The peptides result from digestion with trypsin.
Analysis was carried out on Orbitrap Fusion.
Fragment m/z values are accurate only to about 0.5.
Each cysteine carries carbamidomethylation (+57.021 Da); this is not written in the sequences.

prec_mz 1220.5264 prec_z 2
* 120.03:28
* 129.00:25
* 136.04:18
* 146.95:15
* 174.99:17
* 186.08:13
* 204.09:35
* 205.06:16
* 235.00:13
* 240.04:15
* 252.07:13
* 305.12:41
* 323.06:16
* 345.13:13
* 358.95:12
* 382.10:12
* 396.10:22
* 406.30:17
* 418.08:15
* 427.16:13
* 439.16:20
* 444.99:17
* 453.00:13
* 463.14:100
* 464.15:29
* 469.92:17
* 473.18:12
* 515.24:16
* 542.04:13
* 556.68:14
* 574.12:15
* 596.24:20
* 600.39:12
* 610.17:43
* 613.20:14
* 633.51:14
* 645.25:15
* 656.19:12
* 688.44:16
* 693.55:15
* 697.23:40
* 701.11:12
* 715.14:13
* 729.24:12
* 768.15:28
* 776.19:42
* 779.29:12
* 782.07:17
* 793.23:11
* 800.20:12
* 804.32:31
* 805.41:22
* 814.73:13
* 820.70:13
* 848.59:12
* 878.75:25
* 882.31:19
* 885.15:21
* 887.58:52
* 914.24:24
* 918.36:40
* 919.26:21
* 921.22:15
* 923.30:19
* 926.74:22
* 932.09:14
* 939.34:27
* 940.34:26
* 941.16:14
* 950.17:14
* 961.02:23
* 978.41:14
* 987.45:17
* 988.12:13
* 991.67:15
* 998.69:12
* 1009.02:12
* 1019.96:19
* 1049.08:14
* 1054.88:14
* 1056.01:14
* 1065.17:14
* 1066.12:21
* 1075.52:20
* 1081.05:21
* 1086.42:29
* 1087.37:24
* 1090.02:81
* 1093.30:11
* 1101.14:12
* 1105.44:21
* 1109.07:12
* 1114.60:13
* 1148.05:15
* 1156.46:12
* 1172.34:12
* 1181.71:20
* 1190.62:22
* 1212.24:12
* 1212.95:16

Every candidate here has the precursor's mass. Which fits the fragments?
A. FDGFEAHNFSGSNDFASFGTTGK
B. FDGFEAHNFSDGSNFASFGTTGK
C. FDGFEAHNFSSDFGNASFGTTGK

Final answer: C, FDGFEAHNFSSDFGNASFGTTGK.

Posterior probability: 99%
Fragment matches: 129.00 y1-H2O+, 146.95 y1+, 204.09 y2+, 235.00 a2+, 305.12 y3+, 463.14 y5+, 464.15 y5+ isotope, 596.24 b5+, 610.17 y6+, 688.44 y14++, 697.23 y7+, 768.15 y8+, 776.19 a7+, 804.32 b7+, 882.31 y9+, 887.58 y17++, 918.36 b8+, 919.26 b8+ isotope, 939.34 y10+, 987.45 y19++, 1086.42 y11+, 1087.37 y11+ isotope